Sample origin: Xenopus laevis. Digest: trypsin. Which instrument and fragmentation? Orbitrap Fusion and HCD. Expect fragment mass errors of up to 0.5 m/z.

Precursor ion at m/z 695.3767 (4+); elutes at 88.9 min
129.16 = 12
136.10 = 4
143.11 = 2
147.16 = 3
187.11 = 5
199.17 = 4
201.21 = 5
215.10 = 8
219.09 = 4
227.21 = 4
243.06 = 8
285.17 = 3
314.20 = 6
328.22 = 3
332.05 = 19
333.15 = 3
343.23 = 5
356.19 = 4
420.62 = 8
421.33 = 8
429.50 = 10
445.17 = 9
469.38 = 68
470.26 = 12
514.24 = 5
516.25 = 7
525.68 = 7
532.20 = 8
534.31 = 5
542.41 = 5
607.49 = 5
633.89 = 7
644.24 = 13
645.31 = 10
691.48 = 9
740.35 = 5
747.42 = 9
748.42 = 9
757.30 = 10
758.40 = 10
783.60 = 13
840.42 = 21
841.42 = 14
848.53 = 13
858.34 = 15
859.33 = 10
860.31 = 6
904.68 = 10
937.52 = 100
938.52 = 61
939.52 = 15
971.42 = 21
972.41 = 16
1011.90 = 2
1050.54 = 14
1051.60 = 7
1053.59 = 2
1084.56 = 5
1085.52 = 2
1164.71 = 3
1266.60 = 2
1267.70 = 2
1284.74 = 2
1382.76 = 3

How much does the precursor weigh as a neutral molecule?
Result 2777.478 Da; calc: (m/z − 1.00728) × 4.

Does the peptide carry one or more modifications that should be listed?
No, nothing to report.

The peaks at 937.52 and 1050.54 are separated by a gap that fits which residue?
The interval measures 113.02 and matches leucine or isoleucine (L/I), residue mass 113.08.

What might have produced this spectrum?
KEGNASGITLLEALDCIIPPQRPTNK, near certain

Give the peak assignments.
147.16 y1
215.10 b4(2+)
243.06 y2-18
420.62 y7(2+) or b9-18(2+)
469.38 y8(2+)
525.68 y9(2+)
607.49 b12(2+)
644.24 b7
740.35 b8-17
757.30 b8
783.60 y14(2+)
840.42 y7
841.42 y7 isotope
858.34 b9
859.33 b9 isotope
904.68 y16(2+)
937.52 y8
938.52 y8 isotope
971.42 b10
972.41 b10 isotope
1050.54 y9
1051.60 y9 isotope
1084.56 b11
1085.52 b11 isotope
1284.74 b13

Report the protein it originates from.
Elongation factor 1-alpha, oocyte form (P17508), residues 219 to 244; it is shared, with other genes numbering 1.

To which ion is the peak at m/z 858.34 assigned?
The ion observed at m/z 858.34 is b9. It represents the first 9 residues (KEGNASGIT), charge 1+.

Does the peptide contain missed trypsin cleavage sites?
Yes: after K1 (1 in all).

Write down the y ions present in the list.
y1, y7, y8, y9, y14 and y16.